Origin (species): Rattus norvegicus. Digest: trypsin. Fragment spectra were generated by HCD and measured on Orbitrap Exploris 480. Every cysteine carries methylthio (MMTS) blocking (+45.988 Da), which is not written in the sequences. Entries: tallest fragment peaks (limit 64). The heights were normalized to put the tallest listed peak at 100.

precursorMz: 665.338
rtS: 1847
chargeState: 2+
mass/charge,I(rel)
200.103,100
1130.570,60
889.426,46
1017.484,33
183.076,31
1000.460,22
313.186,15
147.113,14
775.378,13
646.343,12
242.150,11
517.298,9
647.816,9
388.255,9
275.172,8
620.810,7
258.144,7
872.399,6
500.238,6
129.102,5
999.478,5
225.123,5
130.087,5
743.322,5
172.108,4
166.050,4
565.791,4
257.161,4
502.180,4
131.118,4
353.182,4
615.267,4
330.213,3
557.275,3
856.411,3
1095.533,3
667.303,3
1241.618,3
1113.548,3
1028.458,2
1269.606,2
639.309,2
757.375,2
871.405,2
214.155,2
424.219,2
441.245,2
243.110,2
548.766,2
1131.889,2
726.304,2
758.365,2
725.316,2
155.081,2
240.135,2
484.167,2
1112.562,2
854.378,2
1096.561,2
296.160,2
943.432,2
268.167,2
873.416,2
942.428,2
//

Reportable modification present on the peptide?
Negative.

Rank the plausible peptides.
AQLQNEEELQK
Confidence: almost certain
Next best: none

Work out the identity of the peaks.
129.102 y1-H2O, 130.087 y1-NH3, 147.113 y1, 172.108 a2, 183.076 b2-NH3, 200.103 b2, 214.155 int(QL-CO), 242.150 int(QL), 243.110 int(QN), 257.161 y2-H2O, 258.144 y2-NH3, 275.172 y2, 296.160 b3-NH3, 313.186 b3, 388.255 y3, 424.219 b4-NH3, 441.245 b4, 500.238 y8-H2O++, 502.180 int(NEEE), 517.298 y4, 557.275 y9-NH3++, 565.791 y9++, 620.810 y10-H2O++, 646.343 y5, 667.303 b6-NH3, 757.375 y6-H2O, 775.378 y6, 872.399 y7-NH3, 889.426 y7, 999.478 y8-H2O, 1000.460 y8-NH3, 1017.484 y8, 1112.562 y9-H2O, 1113.548 y9-NH3, 1130.570 y9

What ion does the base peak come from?
m/z 200.103: b2, the first 2 residues (AQ), charge 1+.

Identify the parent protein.
Cytochrome P450 4A2 (Cyp4a2, P20816), residues 266 to 276 (other genes whose proteins hold it: 3).

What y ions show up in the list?
y1, y2, y3, y4, y5, y6, y7, y8 and y9.